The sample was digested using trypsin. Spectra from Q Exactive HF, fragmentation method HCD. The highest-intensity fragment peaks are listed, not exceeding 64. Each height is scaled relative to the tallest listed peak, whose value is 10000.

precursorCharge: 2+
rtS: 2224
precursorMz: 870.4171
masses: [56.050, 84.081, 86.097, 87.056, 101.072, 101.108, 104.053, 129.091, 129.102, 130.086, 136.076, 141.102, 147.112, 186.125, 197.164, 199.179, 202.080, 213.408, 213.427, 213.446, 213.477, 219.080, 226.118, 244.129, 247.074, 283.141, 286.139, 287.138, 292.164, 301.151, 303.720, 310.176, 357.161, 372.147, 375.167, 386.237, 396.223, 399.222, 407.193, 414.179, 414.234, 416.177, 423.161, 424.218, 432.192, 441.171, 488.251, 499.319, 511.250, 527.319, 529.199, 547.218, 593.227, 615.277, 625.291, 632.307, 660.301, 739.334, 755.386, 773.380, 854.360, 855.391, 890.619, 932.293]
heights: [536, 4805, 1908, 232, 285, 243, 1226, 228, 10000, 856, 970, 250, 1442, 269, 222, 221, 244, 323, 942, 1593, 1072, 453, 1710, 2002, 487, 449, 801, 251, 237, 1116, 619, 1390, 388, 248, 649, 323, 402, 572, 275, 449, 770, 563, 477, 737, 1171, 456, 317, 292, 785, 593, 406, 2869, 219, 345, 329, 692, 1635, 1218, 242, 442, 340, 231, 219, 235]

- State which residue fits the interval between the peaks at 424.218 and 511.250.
  Gap of 87.032 observed, consistent with residue mass 87.032 for serine (S).

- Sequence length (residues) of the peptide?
  A total of 16 residues.

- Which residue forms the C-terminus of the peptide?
  Lysine, K.

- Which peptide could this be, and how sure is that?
  MDKGDIIIDGGNSNYK (0.99)

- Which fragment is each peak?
  84.081 is imm. K-17, 86.097 is imm. L/I, 87.056 is imm. N, 101.108 is imm. K, 104.053 is imm. M, 129.102 is y1-18, 130.086 is y1-17, 136.076 is imm. Y, 147.112 is y1, 219.080 is a2, 247.074 is b2, 286.139 is internal GDI, 292.164 is y2-18, 301.151 is internal DKG, 310.176 is y2, 357.161 is b3-18, 375.167 is b3, 399.222 is internal GDII, 407.193 is y3-17, 414.179 is b4-18, 414.234 is internal KGDI, 416.177 is internal DKGD, 424.218 is y3, 432.192 is b4, 511.250 is y4, 547.218 is b5, 625.291 is y5, 632.307 is a6, 660.301 is b6, 739.334 is y7, 773.380 is b7, 854.360 is y8

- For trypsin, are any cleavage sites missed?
  It contains 1, located after K3.

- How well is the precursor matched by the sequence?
  The error is 0.0 ppm, given a calculated m/z of 870.4171.